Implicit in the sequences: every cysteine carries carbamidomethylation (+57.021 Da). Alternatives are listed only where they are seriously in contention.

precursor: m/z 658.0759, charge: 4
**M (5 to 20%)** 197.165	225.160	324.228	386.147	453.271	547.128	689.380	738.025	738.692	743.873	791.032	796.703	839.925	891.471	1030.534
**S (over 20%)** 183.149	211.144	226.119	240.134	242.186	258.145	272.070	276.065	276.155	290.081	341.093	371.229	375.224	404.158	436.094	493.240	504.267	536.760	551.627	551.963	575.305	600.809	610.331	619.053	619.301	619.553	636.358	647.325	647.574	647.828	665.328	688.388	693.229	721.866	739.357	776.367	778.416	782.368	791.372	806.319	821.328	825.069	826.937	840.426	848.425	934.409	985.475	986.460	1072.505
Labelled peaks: 183.149 is int PL-CO | 211.144 is int PL | 225.160 is b2-NH3+ | 242.186 is b2+ | 258.145 is y2-H2O+ | 272.070 is int EC-H2O | 276.065 is int CD | 276.155 is y2+ | 290.081 is int EC | 324.228 is int PLL | 371.229 is b3+ | 375.224 is y3+ | 436.094 is int CCD | 453.271 is int PLLE | 493.240 is y8++ | 504.267 is y4+ | 536.760 is y9++ | 551.627 is y14+++ | 551.963 is y14+++ M+1 | 575.305 is y5+ | 600.809 is y10++ | 665.328 is y11++ | 688.388 is y6+ | 721.866 is y12++ | 778.416 is y13++ | 796.703 is y19+++ | 806.319 is b6+ | 826.937 is y14++ | 848.425 is y7+ | 985.475 is y8+ | 1072.505 is y9+
First choice: LKECCDK[Carbamyl]PLLEKSHCIAEVEK, 90%
Mods: carbamylation on K7 | Formula: C110H185N31O37S3 | Matched intensity: 57% | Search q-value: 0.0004 | Residues the ladder does not order: L1-K2, C4-D6, E20-K21

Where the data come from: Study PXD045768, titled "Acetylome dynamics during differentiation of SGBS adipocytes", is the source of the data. The sample was prepared from Homo sapiens. Experimental condition: strain: SGBS; material: differentiating adipocytes (cells); treatment: adipogenic differentiation; extract: acetyl-lysine immunoaffinity enriched peptides. enzyme=trypsin. Run on Q Exactive HF.